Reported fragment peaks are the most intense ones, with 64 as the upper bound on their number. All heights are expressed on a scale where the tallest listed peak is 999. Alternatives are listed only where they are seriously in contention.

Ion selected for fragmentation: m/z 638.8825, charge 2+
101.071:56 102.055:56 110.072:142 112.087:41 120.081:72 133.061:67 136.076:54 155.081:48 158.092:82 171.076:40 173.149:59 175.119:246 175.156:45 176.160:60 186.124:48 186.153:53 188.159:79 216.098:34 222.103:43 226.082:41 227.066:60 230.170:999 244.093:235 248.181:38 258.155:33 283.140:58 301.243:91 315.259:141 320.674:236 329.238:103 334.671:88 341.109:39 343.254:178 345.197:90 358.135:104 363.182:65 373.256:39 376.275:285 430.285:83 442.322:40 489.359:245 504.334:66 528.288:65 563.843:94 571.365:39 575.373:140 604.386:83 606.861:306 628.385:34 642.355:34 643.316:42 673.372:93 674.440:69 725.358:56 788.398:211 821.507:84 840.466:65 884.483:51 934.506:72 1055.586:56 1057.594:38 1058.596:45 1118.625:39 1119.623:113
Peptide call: [TMT6plex]-LSQDDIK[TMT6plex]
Estimated probability: 90%
Mods: a TMT 6/10/11-plex tag on the N-terminus and a TMT 6/10/11-plex tag on K7
Calculated monoisotopic mass: 1275.7440 Da
Precursor error: +5.0 ppm
Intensity explained: 38%
Bonds covered: 5 of 6
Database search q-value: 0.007
Neutral mass: 1275.750 Da
Residues the ladder does not order: Q3-D4
Fragment matches:
376.275: y1+
489.359: y2+
604.386: y3+
934.506: y6+
343.254: b1+
430.285: b2+
673.372: b4+
788.398: b5+
315.259: a1+
101.071: Imm-Q
230.170: intact tag

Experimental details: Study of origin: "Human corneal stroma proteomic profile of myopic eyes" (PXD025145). The sample was prepared from Homo sapiens. Conditions of this sample: run type: fraction series; material: corneal stroma tissue (surgical lenticule); clinical group: myopia; tmt channels: low myopia (3 pools) and high myopia (3 pools); fraction: fraction 5. Digest: trypsin. Acquired on Q Exactive with HCD.